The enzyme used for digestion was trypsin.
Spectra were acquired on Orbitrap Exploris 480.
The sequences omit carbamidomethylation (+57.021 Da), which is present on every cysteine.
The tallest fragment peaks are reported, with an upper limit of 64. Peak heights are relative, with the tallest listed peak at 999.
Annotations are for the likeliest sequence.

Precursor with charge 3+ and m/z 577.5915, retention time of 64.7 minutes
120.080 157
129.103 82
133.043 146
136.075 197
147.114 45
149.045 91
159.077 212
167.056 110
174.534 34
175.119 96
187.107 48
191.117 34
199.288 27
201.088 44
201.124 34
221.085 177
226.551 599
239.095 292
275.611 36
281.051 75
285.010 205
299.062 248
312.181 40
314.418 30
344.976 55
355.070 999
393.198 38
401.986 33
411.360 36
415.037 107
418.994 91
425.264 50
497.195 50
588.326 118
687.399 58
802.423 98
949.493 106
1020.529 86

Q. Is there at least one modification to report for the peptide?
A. Negative.

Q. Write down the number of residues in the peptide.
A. Length: 15 residues.

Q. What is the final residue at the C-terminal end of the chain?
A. Arginine [R].

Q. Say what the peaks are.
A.
| m/z | ion |
|---|---|
| 120.080 | immonium F |
| 133.043 | immonium C(cam) |
| 136.075 | immonium Y |
| 159.077 | a2 |
| 175.119 | y1 |
| 312.181 | y2 |
| 393.198 | y6-17^2+ |
| 425.264 | y3 |
| 588.326 | y4 |
| 687.399 | y5 |
| 802.423 | y6 |
| 949.493 | y7 |
| 1020.529 | y8 |

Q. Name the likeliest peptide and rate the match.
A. DACGSGYAFDVYLHR
Estimated probability: 99%

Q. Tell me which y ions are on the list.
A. y1, y2, y3, y4, y5, y6, y7 and y8.